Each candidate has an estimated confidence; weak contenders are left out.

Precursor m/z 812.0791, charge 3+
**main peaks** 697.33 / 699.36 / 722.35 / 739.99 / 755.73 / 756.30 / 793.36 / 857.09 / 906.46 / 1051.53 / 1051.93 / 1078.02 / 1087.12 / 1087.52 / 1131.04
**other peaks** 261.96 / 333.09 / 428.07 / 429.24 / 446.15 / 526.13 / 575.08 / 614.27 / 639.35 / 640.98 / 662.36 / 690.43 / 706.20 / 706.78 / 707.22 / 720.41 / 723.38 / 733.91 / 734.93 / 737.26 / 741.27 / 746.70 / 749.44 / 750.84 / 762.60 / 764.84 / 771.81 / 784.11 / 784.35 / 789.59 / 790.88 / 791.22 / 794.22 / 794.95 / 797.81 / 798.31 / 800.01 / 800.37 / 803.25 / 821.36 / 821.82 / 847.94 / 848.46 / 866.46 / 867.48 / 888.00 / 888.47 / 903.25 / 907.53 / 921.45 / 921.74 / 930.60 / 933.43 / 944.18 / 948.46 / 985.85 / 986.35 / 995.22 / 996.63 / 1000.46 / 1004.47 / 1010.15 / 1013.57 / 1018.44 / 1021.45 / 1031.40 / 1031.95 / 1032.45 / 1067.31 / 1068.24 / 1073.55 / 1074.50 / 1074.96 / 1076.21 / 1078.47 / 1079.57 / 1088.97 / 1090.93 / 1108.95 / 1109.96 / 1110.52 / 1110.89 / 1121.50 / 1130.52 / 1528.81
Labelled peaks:
ion	m/z
y2	261.96
y3	333.09
y4-NH3	429.24
y4	446.15
y5	575.08
y13++	697.33
y6	722.35
y6 isotope	723.38
b15-H2O++	755.73
b15++	764.84
y7	793.36
y7 isotope	794.22
b16++	821.36
b17-H2O++	847.94
b17++	857.09
y8	906.46
y8 isotope	907.53
b18++	930.60
b19++	995.22
y19++	1018.44
b20++	1051.93
y20++	1074.96
b21-H2O++	1078.02
b21++	1087.12
b22++	1131.04
b15	1528.81
Ranking:
- ATLIDGAFHDVDSSVLAFEIASR (0.99)
Mods: none
Mass error: -0.9 ppm
Matched intensity: 44%
Backbone bonds with an ion: 11 of 22
Measured neutral mass: 2433.215 Da

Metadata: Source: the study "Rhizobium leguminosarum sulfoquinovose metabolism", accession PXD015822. The sample under study is from Rhizobium cf. leguminosarum. Conditions of this sample: material: whole cell lysate; treatment: sulfoquinovose. Proteins were digested with trypsin. Mass spectrometer: LTQ Orbitrap Elite. Fragmentation method: CID. Fragment tolerance: 0.5 m/z.